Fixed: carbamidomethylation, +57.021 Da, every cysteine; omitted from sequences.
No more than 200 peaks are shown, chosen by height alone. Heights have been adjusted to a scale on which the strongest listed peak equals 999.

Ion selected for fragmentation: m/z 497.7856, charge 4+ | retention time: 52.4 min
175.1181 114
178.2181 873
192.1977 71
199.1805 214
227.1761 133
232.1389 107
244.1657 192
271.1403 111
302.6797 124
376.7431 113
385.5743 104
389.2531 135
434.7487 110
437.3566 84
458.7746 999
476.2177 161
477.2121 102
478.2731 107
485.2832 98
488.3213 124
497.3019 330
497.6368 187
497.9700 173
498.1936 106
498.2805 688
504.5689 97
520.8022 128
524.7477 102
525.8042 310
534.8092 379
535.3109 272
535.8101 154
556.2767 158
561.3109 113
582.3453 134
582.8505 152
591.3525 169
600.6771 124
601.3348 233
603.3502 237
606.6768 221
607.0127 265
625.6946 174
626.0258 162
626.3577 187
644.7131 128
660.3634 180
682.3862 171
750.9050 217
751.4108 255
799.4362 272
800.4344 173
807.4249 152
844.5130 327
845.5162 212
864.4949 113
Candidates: {"LGLRPGIHHSLFGDVK(+114.04)K": "low", "LGLRPGIHHSLFGDVKK(+114.04)": "low"}
Positional isomers that this scan does not fully resolve.
Measured neutral mass: 1987.113 Da
Labelled peaks, taking the likeliest candidate: b10^2 at 534.81, b8 at 844.51, b10-H2O^2 at 525.80, b10^2 M+1 at 535.31, y15^3 M+1 at 607.01, b14^2 M+1 at 751.41, y4 at 603.35, y15^3 at 606.68, b14^2 at 750.91, b8 M+1 at 845.52, y16^3 M+2 at 626.36, y5 at 660.36, y16^3 at 625.69, b11^2 at 591.35, y16^3 M+1 at 626.03, b10^2 M+2 at 535.81, b11-H2O^2 M+1 at 582.85, y6 at 807.42, y2 at 389.25, b11-H2O^2 at 582.35, y3 at 488.32

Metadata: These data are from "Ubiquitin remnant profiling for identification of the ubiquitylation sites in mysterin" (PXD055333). Source species: Homo sapiens. Recorded for this sample: strain: HEK293T; material: cells; genotype: mysterin RING finger mutant (H4014N) overexpression; extract: K-ε-GG ubiquitin remnant peptide enrichment. Digested with trypsin. These are HCD spectra acquired on Orbitrap Fusion Lumos.